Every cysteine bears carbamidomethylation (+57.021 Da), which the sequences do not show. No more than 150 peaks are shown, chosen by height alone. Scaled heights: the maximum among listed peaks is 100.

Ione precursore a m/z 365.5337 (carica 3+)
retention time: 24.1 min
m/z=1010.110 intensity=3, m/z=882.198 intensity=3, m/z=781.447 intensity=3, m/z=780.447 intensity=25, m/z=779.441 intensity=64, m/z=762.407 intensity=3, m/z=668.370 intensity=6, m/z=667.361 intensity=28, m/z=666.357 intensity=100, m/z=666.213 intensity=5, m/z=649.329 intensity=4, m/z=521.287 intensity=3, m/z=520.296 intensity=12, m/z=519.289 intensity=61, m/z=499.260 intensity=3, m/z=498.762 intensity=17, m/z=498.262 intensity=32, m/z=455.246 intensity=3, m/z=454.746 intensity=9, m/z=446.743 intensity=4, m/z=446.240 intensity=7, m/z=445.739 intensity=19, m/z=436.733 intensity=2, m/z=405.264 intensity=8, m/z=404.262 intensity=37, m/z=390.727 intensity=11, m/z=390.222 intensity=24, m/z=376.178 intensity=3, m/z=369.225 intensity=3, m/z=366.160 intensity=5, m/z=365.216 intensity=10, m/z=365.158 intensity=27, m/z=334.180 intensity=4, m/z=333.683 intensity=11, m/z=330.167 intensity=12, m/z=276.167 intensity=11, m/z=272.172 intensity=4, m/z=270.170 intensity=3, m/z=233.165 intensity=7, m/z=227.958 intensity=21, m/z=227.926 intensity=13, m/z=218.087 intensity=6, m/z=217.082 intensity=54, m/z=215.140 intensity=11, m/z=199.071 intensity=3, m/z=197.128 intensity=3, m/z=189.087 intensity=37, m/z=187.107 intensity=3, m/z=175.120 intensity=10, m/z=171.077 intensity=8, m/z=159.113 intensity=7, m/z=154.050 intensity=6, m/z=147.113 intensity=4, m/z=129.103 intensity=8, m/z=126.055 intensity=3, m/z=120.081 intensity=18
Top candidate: VSELFDKTR
P(correct): 0.99
Cleavages seen: 8 of 8
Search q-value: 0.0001
Order taken from the database: none
Peak labels: 120.081 immonium F; 159.113 a2; 175.120 y1; 187.107 b2; 189.087 SE-CO internal; 199.071 SE-H2O internal; 217.082 SE internal; 218.087 SE internal M+1; 276.167 y2; 330.167 SEL internal; 333.683 y5 2+; 390.222 y6 2+; 390.727 y6 2+ M+1; 404.262 y3; 405.264 y3 M+1; 445.739 y7-H2O 2+; 446.240 y7-H2O 2+ M+1; 446.743 y7-H2O 2+ M+2; 454.746 y7 2+; 455.246 y7 2+ M+1; 498.262 y8 2+; 498.762 y8 2+ M+1; 499.260 y8 2+ M+2; 519.289 y4; 520.296 y4 M+1; 649.329 y5-NH3; 666.357 y5; 667.361 y5 M+1; 668.370 y5 M+2; 762.407 y6-NH3; 779.441 y6; 780.447 y6 M+1; 781.447 y6 M+2

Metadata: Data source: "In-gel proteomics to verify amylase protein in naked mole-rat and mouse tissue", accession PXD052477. Organisms in this study: Mus musculus and Heterocephalus glaber. Recorded for this sample: extract: in-gel tryptic digest. Protein cleavage by trypsin. Instrument: Orbitrap Exploris 480; fragmentation: HCD.